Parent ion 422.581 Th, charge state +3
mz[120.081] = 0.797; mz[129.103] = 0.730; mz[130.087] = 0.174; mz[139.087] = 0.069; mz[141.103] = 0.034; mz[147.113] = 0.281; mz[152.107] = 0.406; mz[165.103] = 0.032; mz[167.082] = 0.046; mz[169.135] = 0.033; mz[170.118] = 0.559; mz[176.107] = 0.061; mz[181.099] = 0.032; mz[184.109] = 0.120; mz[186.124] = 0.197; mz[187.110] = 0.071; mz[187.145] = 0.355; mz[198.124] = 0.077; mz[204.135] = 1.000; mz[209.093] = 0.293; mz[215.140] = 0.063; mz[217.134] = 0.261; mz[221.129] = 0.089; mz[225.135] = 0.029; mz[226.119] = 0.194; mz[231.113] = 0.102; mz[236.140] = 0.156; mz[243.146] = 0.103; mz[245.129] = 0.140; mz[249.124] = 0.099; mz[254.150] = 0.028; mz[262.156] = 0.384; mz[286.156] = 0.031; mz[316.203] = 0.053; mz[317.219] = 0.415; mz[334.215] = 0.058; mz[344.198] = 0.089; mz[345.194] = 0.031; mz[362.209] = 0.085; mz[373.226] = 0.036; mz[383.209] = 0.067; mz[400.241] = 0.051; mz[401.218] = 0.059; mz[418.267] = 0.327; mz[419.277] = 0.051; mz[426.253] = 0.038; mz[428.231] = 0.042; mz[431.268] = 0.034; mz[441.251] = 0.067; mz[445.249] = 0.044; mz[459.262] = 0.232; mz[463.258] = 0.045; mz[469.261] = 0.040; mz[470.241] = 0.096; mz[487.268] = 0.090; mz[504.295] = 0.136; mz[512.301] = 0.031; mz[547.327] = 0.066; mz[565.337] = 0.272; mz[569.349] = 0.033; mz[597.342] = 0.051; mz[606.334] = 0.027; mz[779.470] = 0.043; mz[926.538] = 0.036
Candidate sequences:
  NKPFK[hydroxyisobutyryl]FTLGK (high, 90%)
Calculated monoisotopic mass: 1264.7180 Da | Share of listed intensity explained: 68% | Backbone bonds with an ion: 8 of 9 | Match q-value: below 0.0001 | From protein: Peptidyl-prolyl cis-trans isomerase FKBP1A (Fkbp1a, P26883) | Order taken from the database: N1-K2
Peak identities: y2 (204.135), imm. F (120.081), y1-18 (129.103), y3 (317.219), int TL-28 (187.145), y4 (418.267), y1 (147.113), y5 (565.337), int PF-28 (217.134), int PFK[hydroxyisobutyryl] (459.262), y2-18 (186.124), b2-17 (226.119), y1-17 (130.087), int PF (245.129), b2 (243.146), int FT-18 (231.113), int FT (249.124), b4-17 (470.241), b4 (487.268), int FT-28 (221.129), int FK[hydroxyisobutyryl] (362.209), y2-17 (187.110), y5-18 (547.327), int TL (215.140), int FK[hydroxyisobutyryl]-28 (334.215), int K[hydroxyisobutyryl]FT (463.258), int K[hydroxyisobutyryl]FT-18 (445.249), y6 (779.470), b4-18 (469.261), y7 (926.538), int KPF (373.226), y8^2 (512.301), b2-18 (225.135), int PFK[hydroxyisobutyryl]F (606.334)

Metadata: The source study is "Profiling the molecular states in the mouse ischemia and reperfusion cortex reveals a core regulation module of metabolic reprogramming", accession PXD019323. Sample source (organism): Mus musculus. The study examines how lactate accumulating during the ischemia stage of ischemic stroke affects brain injury through protein lysine lactylation. Label-free proteome and lactylproteome profiling compared mouse ischemic cortex from sham mice, mice after 6 h ischemia, and mice after 1.5 h ischemia plus 24 h reperfusion, with three replicates per group. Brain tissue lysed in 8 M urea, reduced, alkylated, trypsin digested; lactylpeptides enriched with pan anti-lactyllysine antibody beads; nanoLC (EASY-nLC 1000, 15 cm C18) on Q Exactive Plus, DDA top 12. Digestion was done with trypsin. Tandem mass spectra were obtained on Q Exactive Plus by means of HCD fragmentation.